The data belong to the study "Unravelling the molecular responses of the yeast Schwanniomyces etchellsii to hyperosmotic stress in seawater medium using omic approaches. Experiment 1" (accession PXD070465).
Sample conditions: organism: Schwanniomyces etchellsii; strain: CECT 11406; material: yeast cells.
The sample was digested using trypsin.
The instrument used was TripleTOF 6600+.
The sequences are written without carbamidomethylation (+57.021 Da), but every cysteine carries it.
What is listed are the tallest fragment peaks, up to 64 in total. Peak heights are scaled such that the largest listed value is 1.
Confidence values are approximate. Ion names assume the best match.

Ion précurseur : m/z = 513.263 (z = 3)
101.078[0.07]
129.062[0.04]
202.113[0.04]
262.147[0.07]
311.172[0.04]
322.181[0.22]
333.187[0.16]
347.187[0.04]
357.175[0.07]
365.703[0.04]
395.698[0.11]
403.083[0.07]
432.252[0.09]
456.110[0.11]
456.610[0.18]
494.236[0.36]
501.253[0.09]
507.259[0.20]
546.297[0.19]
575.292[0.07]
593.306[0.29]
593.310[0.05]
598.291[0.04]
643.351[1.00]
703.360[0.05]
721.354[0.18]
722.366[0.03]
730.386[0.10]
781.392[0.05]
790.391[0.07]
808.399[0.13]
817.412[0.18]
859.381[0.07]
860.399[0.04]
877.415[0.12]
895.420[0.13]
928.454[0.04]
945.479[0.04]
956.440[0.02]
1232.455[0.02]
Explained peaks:
ion	m/z
y6	643.351
b4	494.236
b5	593.306
y6^2	322.181
parent-H2O^3	507.259
y5	546.297
y8	817.412
b6	721.354
y3	333.187
b7	808.399
b8	895.420
b8-H2O	877.415
b7-H2O^2	395.698
y7	730.386
y4	432.252
y2	262.147
int LNE	357.175
b5-H2O	575.292
b7-H2O	790.391
b6-H2O	703.360
int PNV	311.172
b3-H2O	347.187
y7^2	365.703
y9-NH3	928.454
y9	945.479
Likeliest peptide: HLNEVQSSPNVASR
Confidence: 99%
Modifications: none | Molecular formula: C63H104N22O23 | Stretches of unproven order: H1-E4, S13-R14